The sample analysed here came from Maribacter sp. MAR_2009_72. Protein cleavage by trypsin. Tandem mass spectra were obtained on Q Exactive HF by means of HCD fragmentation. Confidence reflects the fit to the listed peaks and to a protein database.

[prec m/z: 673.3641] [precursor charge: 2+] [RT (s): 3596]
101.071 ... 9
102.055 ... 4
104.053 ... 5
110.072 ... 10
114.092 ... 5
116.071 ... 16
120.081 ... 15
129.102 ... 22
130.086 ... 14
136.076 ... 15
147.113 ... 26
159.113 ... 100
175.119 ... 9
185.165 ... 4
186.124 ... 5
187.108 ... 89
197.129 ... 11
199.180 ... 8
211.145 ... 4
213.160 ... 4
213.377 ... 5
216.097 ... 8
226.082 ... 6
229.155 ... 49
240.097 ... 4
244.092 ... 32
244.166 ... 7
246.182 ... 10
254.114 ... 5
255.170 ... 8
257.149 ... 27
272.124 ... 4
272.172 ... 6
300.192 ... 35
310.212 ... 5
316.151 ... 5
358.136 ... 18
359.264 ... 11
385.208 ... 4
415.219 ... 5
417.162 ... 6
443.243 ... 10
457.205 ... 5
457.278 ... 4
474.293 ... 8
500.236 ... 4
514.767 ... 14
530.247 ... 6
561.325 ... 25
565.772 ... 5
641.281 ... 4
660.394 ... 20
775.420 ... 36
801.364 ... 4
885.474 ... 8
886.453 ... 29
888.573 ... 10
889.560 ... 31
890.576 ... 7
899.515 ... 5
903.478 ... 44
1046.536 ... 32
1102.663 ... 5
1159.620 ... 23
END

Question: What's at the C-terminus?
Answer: Lysine (K)

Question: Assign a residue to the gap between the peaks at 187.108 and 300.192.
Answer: The distance between the peaks is 113.084, which fits the residue mass of leucine or isoleucine (L/I), 113.084.

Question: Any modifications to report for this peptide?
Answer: Yes, modified as follows: methylation on E4.

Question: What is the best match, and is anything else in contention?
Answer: SVLE[Methyl]QDVSDLVK 0.90

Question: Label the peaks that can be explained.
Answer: imm. Q 101.071, y1-H2O 129.102, y1-NH3 130.086, y1 147.113, a2 159.113, internal-VL-CO 185.165, b2 187.108, internal-VL 213.160, internal-QD-CO 216.097, y2-NH3 229.155, internal-QD 244.092, y2 246.182, internal-E[Methyl]Q-H2O 254.114, internal-LE[Methyl] 257.149, internal-E[Methyl]Q 272.124, b3 300.192, internal-SDL 316.151, y3 359.264, internal-LE[Methyl]Q 385.208, internal-VSDL 415.219, internal-DVSD 417.162, y4 474.293, internal-LE[Methyl]QD 500.236, y9-H2O²⁺ 514.767, y5 561.325, y6 660.394, y7 775.420, y8-H2O 885.474, y8-NH3 886.453, y8 903.478, y9 1046.536, y10 1159.620

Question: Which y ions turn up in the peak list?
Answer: y1, y2, y3, y4, y5, y6, y7, y8, y9 and y10.

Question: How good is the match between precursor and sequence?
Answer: Computed m/z 673.3641, giving 0.0 ppm error.

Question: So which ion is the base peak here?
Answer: At m/z 159.113: a2, corresponding to the first 2 residues (SV), charge 1+, minus CO.

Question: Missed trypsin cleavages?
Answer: Missed sites: 0.